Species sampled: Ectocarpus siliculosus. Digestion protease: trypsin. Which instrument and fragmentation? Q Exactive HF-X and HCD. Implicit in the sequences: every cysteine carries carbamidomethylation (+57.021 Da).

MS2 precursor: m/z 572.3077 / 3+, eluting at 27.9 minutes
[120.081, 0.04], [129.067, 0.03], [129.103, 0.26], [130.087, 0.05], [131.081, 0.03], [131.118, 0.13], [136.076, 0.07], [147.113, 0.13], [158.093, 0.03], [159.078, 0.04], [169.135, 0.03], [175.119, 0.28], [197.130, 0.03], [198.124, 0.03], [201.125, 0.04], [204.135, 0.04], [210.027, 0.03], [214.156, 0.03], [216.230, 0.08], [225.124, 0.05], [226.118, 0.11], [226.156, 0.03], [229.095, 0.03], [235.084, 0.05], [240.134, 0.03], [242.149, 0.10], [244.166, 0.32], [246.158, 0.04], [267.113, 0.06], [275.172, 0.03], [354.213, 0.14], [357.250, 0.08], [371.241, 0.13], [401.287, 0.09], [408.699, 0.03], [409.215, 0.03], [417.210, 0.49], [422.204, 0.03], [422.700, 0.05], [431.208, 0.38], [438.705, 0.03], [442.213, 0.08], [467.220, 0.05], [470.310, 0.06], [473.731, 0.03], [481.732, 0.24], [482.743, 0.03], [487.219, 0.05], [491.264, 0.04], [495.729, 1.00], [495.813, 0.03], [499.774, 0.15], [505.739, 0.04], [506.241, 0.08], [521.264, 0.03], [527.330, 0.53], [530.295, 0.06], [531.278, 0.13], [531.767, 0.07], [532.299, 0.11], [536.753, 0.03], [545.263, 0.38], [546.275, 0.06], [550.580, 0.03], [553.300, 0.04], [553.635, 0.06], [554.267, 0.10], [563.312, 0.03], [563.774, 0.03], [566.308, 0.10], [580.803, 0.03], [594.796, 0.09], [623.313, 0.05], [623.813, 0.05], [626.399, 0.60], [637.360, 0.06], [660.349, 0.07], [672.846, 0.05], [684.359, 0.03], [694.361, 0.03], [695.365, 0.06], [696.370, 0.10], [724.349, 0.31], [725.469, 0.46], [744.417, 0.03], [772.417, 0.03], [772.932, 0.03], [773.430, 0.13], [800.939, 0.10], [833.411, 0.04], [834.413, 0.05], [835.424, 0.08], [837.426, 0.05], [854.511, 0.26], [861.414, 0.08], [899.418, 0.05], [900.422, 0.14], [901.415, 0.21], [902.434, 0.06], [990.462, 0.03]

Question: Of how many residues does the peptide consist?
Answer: Peptide length = 18 residues.

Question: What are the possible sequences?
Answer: GGGGGRPGQHEVVGVPVR
Confidence: 99%
Other candidates: none found

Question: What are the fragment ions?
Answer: y1-NH3 at 158.093; int(VP-CO) at 169.135; y1 at 175.119; int(VP) at 197.130; b4 at 229.095; y3-NH3 at 354.213; y3 at 371.241; b10-H2O²⁺ at 422.204; b10-NH3²⁺ at 422.700; b10²⁺ at 431.208; b6 at 442.213; y4 at 470.310; b11-NH3²⁺ at 487.219; b11²⁺ at 495.729; b7-H2O at 521.264; y5 at 527.330; b12-NH3²⁺ at 536.753; b12²⁺ at 545.263; y17³⁺ at 553.300; y17³⁺ M+1 at 553.635; precursor-H2O³⁺ at 566.308; b13²⁺ at 594.796; b14²⁺ at 623.313; b14²⁺ M+1 at 623.813; y6 at 626.399; y12²⁺ at 637.360; b15²⁺ at 672.846; b9 at 724.349; y7 at 725.469; y16²⁺ at 800.939; a10 at 833.411; y8 at 854.511; b10 at 861.414; b11 at 990.462